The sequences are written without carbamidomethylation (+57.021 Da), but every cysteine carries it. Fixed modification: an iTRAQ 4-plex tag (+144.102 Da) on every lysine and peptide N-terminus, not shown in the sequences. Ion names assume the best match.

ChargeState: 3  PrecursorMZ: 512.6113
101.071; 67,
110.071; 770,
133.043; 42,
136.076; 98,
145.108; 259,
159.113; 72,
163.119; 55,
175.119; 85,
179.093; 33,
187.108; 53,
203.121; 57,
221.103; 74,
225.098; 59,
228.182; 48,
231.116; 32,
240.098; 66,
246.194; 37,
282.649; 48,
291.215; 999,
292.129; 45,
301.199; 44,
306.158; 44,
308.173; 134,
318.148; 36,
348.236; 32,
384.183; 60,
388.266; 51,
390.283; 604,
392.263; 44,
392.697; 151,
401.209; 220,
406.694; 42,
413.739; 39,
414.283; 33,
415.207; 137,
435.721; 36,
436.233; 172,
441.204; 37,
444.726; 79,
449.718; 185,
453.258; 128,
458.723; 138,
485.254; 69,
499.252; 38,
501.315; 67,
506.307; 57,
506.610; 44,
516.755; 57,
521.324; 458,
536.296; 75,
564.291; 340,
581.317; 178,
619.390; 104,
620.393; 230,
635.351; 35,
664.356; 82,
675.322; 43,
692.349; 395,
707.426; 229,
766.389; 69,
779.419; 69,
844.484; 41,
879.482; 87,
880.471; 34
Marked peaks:
* 291.215 = y1
* 390.283 = y2
* 521.324 = y3
* 620.393 = y4
* 707.426 = y5
* 844.484 = y6
* 308.173 = b1
* 436.233 = b2
* 564.291 = b3
* 692.349 = b4
* 415.207 = b5^2
* 458.723 = b6^2
* 413.739 = y6-H2O^2
* 675.322 = b4-NH3
* 406.694 = b5-NH3^2
* 449.718 = b6-H2O^2
* 499.252 = b7-H2O^2
* 536.296 = a3
* 664.356 = a4
* 506.610 = parent-H2O^3
* 159.113 = internal-SV-CO
* 187.108 = internal-SV
* 203.121 = internal-VM-CO
* 225.098 = internal-HS
* 231.116 = internal-VM
* 318.148 = internal-SVM
* 101.071 = imm(Q)
* 110.071 = imm(H)
* 136.076 = imm(Y)
* 145.108 = tag ion
First choice: YQQQHSVMVK
ID confidence: 0.99
Mods: only the fixed ones; Elemental formula: C62[13C]6H110N18[15N]2O18S; Calculated mass: 1534.8170 Da; Precursor mass error: -3.2 ppm; Matched intensity: 72%; Bond coverage: 9 of 9; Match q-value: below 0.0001; From protein: Peroxisomal biogenesis factor 19 (Pex19, Q8VCI5); Location: 218-227; Taxon: Mus musculus; Precursor neutral mass: 1534.812 Da; Residues the ladder does not order: none

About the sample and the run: Source species: Mus musculus. The sample: material: sperm; itraq mix: Cmtm4 knockout and wild type. Digest: trypsin. Instrument: Q Exactive.